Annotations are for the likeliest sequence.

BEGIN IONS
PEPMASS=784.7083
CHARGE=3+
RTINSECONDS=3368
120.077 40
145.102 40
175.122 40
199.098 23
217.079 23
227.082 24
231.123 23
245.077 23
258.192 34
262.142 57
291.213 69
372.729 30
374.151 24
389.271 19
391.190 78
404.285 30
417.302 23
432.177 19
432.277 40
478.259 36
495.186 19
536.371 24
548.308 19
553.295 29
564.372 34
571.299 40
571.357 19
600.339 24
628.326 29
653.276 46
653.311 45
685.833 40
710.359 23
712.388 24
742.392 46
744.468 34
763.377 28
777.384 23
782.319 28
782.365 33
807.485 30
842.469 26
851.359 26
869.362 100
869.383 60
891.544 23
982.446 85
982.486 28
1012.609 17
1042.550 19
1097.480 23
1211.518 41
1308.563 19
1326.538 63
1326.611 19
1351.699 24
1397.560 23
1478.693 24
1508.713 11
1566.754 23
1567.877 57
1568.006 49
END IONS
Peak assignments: 175.122 is y1 | 391.190 is y3 | 417.302 is b1 | 536.371 is a2 | 564.372 is b2 | 571.299 is b7^2 | 628.326 is b8^2 | 685.833 is b9^2 | 742.392 is b10^2 | 777.384 is b11-NH3^2 | 782.319 is y6 | 851.359 is y7-H2O | 869.362 is y7 | 982.446 is y8 | 1097.480 is y9 | 1211.518 is y10 | 1326.538 is y11 | 1397.560 is y12
Sequences that fit:
1. [iTRAQ4plex]-K[iTRAQ4plex]FPM[Oxidation]FADNDLSEFDESR (confidence 0.99)
Mods: an iTRAQ 4-plex tag on the N-terminus, an iTRAQ 4-plex tag on K1 and oxidation on M4 | Molecular formula: C98[13C]6H154N24[15N]2O34S | Theoretical neutral mass: 2351.0983 Da | Error: +2.0 ppm | Matched intensity: 37% | Bond coverage: 11 of 16 | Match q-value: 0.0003 | Measured neutral mass: 2351.103 Da | Residues whose order the peaks leave open: P3-F5, E12-D14, E15-S16

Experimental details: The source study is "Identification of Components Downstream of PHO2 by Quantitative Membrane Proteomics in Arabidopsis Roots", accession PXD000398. The specimen is from Arabidopsis thaliana. The digesting enzyme was trypsin. Mass spectrometer used: TripleTOF 5600.